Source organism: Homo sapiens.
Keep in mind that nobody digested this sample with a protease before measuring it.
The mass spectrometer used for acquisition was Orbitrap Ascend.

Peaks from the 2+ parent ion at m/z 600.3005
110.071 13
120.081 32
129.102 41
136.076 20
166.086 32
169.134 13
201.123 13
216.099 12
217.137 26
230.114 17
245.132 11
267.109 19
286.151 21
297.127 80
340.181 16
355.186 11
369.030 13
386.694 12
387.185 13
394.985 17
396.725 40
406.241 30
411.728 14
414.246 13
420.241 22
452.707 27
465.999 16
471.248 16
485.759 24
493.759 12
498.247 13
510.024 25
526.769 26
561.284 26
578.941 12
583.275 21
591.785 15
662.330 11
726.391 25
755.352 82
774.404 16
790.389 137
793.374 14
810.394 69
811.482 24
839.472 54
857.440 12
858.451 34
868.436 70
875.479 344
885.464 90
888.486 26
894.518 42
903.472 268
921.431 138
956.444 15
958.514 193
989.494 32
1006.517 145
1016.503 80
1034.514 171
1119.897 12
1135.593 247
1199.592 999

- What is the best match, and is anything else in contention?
  REKM(+15.99)TQIMF [99%]

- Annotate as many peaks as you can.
  1199.59 -> prec; 875.48 -> a(7); 903.47 -> b(7); 1034.51 -> b(8); 1006.52 -> a(8); 790.39 -> b(6); 885.46 -> b(7)-H2O; 297.13 -> y(2); 1016.50 -> b(8)-H2O; 839.47 -> b(7)-CH4SO; 120.08 -> Imm-F; 166.09 -> y(1); 561.28 -> b(4); 726.39 -> b(6)-CH4SO; 286.15 -> b(2); 591.79 -> prec-NH3++; 387.19 -> b(6)-NH3++; 414.25 -> b(3); 386.69 -> b(6)-H2O++; 662.33 -> b(5)